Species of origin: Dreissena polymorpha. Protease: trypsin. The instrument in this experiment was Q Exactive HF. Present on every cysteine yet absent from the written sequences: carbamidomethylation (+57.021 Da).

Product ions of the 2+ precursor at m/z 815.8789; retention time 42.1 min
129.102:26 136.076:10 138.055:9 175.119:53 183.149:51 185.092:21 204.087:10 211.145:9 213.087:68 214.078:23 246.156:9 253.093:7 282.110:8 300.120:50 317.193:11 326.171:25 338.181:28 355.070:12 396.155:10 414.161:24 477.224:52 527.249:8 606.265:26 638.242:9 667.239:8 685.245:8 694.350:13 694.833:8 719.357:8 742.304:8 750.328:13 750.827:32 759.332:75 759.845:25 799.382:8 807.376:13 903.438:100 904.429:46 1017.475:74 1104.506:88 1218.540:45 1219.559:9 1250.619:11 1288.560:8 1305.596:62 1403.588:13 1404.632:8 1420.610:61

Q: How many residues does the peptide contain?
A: It contains 15 residues.

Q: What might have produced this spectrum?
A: LPDSNSNSPLECAAR
Conf.: confident, 99%

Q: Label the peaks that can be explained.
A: 903.438 (y8+) | 1104.506 (y10+) | 759.332 (y14++) | 1017.475 (y9+) | 213.087 (PD internal) | 1305.596 (y12+) | 1420.610 (y13+) | 175.119 (y1+) | 477.224 (y4+) | 183.149 (a2+) | 300.120 (PDS internal) | 1218.540 (y11+) | 750.827 (y14-NH3++) | 606.265 (y5+) | 326.171 (b3+) | 414.161 (PDSN internal) | 185.092 (SP internal) | 750.328 (y14-H2O++) | 807.376 (prec-NH3++) | 1403.588 (y13-NH3+) | 317.193 (y3+) | 246.156 (y2+) | 211.145 (b2+) | 1288.560 (y12-NH3+) | 527.249 (b5+) | 799.382 (y7-NH3+) | 719.357 (y6+) | 282.110 (PDS-H2O internal)

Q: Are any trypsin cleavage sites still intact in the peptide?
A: Count: 0.

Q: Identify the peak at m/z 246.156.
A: mz=246.156; ion=y2+; description=the last 2 residues (AR), charge 1+

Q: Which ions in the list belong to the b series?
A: b2, b3 and b5.

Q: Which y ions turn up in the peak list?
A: y1, y2, y3, y4, y5, y6, y8, y9, y10, y11, y12, y13 and y14.